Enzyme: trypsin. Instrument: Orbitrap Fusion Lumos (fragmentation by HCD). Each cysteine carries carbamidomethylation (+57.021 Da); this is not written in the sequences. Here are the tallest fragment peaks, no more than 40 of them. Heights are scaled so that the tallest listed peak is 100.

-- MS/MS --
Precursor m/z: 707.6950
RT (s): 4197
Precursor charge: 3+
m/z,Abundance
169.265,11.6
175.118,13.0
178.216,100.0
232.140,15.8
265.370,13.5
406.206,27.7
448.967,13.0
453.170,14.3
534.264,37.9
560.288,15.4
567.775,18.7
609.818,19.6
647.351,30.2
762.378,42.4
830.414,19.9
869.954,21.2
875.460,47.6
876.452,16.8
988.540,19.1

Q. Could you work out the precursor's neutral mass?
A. With 1.00728 as the proton mass, (m/z − 1.00728) × 3 = 2120.063 Da.

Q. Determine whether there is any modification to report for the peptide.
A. Yes, list cyclisation to pyroglutamate on the N-terminus and a diglycine remnant of ubiquitin on K5.

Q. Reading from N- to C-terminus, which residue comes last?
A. Arginine, written R.

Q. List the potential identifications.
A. (-17.03)-QGLTK(+114.04)DAHNALLDIQSSGR
Confidence: almost certain

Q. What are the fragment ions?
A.
175.118  y1
232.140  y2
406.206  y4
534.264  y5
647.351  y6
762.378  y7
869.954  y15^2
875.460  y8
988.540  y9

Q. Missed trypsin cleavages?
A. No.

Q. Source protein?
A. Eukaryotic translation initiation factor 3 subunit C-like protein (EIF3CL, B5ME19), residues 624 to 642; it is shared, with other genes numbering 1.

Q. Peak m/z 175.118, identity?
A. m/z 175.118 = y1; the last residue (R), charge 1+.